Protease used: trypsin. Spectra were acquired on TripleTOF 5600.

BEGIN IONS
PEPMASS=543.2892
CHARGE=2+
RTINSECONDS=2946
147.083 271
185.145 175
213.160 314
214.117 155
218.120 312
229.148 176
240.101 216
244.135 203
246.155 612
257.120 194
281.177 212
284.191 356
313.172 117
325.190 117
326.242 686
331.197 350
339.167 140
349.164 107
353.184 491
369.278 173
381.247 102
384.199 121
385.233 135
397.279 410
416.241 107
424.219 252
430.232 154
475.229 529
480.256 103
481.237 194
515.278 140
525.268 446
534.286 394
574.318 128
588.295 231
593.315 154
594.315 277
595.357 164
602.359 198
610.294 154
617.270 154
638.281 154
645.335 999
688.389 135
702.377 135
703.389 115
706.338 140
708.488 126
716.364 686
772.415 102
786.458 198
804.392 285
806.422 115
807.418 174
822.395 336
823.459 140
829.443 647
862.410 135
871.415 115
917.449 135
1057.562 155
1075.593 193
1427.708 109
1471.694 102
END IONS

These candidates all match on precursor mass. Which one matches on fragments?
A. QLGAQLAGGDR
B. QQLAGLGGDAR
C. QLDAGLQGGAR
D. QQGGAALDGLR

Select B (QQLAGLGGDAR). The b and y ion matches total 2 for A, 6 for B, 1 for C and 2 for D.

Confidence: confident
Fragment matches:
645.335 → y(7)+
716.364 → y(8)+
829.443 → y(9)+
246.155 → y(2)+
475.229 → y(5)+
353.184 → b(3)-NH3+
534.286 → precursor-H2O++
822.395 → b(9)-H2O+
594.315 → b(6)-NH3+
424.219 → b(4)-NH3+
240.101 → b(2)-NH3+
257.120 → b(2)+
481.237 → b(5)-NH3+
480.256 → b(5)-H2O+